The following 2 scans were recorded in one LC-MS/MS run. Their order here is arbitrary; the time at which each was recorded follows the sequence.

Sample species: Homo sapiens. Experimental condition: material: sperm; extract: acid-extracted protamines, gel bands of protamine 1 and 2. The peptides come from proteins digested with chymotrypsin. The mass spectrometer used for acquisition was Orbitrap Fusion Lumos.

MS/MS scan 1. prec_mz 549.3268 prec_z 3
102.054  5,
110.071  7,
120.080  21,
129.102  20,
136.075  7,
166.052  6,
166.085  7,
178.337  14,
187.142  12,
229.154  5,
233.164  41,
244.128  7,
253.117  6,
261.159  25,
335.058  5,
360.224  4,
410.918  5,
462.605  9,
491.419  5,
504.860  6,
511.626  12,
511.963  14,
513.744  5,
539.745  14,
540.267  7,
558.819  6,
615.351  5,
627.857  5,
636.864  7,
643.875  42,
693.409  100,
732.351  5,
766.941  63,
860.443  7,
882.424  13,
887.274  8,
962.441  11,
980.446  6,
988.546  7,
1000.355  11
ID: IFVGIKKKEERADL
Assignment confidence: almost certain
Ions assigned: 732.351 (y6), 860.443 (y7), 988.546 (y8), 558.819 (y9^2+), 643.875 (y11^2+), 693.409 (y12^2+), 462.605 (y12^3+), 766.941 (y13^2+), 511.626 (y13^3+), 261.159 (b2), 360.224 (b3), 233.164 (a2), 102.054 (Imm-E), 120.080 (Imm-F), 511.963 (y13^3+ iso1)
Retention time: 16.0 min

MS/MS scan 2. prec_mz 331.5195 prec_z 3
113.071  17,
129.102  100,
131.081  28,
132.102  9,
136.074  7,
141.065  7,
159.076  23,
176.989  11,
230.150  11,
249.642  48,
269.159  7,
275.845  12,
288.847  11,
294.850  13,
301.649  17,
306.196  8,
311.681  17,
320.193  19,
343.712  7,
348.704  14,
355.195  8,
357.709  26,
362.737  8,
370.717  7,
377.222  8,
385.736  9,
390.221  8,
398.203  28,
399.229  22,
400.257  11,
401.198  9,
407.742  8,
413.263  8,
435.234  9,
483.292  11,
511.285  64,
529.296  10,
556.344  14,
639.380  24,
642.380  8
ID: GTKIKDAM[Oxidation]I
Assignment confidence: almost certain
Ions assigned: 132.102 (y1), 159.076 (b2), 400.257 (b4), 357.709 (b7^2+), 529.296 (y5-CH4SO), 642.380 (y6-CH4SO), 141.065 (b2-H2O), 269.159 (b3-H2O), 348.704 (b7-H2O^2+), 131.081 (a2)
Retention time: 12.8 min